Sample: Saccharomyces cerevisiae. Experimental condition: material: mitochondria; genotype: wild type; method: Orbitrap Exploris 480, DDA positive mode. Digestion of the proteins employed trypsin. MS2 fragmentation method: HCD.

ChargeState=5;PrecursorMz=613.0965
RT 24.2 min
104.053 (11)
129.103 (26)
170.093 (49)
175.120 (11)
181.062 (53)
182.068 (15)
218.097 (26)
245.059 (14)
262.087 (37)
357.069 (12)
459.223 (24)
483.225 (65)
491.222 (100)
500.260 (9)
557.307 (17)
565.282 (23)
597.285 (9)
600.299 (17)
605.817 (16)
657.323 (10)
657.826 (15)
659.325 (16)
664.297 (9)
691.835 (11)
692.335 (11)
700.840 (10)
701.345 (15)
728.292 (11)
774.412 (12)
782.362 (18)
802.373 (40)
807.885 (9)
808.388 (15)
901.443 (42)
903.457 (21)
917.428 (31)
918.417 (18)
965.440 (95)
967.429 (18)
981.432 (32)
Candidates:
1. HRTPHEIQEANSVDMSALKDPQTDADR 0.90
PTMs: none
Precursor mass error: +4.6 ppm
Backbone bonds with an ion: 7 of 26
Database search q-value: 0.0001
From protein: Cytochrome b-c1 complex subunit Rieske, mitochondrial (RIP1, P08067)
Location: 120-146
Observed mass: 3060.446 Da
Residues whose order the peaks leave open: H1-Q8, E9-A10, V13-D14, M15-D20, P21-D26
Assignments: 104.053 = M immonium, 175.120 = y1+, 483.225 = y13+++, 500.260 = b8++, 600.299 = b10++, 657.323 = b11++, 657.826 = b11++ M+1, 691.835 = b12-H2O++, 692.335 = b12-NH3++, 700.840 = b12++, 701.345 = b12++ M+1, 802.373 = y7+, 807.885 = b14++, 808.388 = b14++ M+1